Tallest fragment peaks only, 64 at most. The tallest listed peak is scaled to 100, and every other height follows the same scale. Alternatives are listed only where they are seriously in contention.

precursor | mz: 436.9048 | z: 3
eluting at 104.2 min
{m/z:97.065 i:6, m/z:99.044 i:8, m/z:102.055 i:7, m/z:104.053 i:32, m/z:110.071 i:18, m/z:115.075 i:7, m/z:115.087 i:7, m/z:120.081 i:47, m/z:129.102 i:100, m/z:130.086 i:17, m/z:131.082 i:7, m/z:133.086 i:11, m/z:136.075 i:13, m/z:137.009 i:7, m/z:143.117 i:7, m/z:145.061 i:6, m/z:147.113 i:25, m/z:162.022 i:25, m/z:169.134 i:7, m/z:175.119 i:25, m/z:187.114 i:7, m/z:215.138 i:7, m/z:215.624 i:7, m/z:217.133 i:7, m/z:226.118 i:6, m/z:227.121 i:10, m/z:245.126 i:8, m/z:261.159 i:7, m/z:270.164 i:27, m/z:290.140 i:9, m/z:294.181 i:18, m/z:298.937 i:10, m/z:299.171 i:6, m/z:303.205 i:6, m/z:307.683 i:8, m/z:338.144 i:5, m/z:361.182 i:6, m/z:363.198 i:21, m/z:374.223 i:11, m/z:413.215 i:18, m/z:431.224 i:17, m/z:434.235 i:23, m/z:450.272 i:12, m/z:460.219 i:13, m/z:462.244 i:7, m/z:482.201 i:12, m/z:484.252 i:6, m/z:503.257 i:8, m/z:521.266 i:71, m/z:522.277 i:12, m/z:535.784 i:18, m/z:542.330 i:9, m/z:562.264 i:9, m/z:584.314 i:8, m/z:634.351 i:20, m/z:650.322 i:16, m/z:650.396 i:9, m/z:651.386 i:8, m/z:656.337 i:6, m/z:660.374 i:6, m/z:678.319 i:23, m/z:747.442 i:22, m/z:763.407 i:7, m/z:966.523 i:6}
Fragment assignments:
147.11 → y1 +K
303.21 → y3 +GV
450.27 → y4 +F
650.40 → y6 +SI
747.44 → y7 +P
374.22 → y7++
431.22 → b5
562.26 → b6 +M
129.10 → y1-H2O
130.09 → y1-NH3
413.22 → b5-H2O
104.05 → Imm-M
120.08 → Imm-F
Candidates:
#1 KSGGTMPSIFGVK | 99%
Precursor error: +1.4 ppm
Intensity explained: 35%
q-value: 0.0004
Observed mass: 1307.693 Da
Order not shown by the fragments: K1-T5, S8-I9, G11-V12

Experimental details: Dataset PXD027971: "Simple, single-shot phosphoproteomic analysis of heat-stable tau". Organisms in this study: Macaca mulatta and Rattus norvegicus. Conditions of this sample: material: dorsolateral prefrontal cortex; time: 25.3 years of age; age group: aged; extract: heat-stable fraction, total lysate (unenriched). Proteins were proteolysed with trypsin. Instrument of acquisition: Q Exactive.